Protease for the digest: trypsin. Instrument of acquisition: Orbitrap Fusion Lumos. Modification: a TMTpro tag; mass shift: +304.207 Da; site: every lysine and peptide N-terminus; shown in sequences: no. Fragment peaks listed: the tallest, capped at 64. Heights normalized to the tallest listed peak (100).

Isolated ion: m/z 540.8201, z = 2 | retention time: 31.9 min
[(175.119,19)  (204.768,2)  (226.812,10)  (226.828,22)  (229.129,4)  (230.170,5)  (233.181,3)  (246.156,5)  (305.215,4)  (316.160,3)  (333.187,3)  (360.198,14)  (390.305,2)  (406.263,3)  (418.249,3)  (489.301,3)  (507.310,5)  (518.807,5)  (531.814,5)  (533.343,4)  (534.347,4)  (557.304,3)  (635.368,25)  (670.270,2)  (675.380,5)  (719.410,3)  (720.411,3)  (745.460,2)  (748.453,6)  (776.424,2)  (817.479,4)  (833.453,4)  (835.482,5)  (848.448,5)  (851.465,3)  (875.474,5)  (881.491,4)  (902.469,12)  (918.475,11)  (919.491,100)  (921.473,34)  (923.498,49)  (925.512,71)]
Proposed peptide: TTQISAR, 0.99
Modifications: only the fixed ones
Mass error: -0.3 ppm
Explained intensity: 21%
Order not fixed by the main ion series: none
Annotated peaks:
y(1)	175.119
y(2)	246.156
y(3)	333.187
y(6)	675.380
b(1)	406.263
b(2)	507.310
b(3)	635.368
b(4)	748.453
b(5)	835.482
y(2)-NH3	229.129
y(3)-NH3	316.160
y(5)-NH3	557.304
b(2)-H2O	489.301
b(5)-H2O	817.479
precursor-H2O 2+	531.814
whole tag	305.215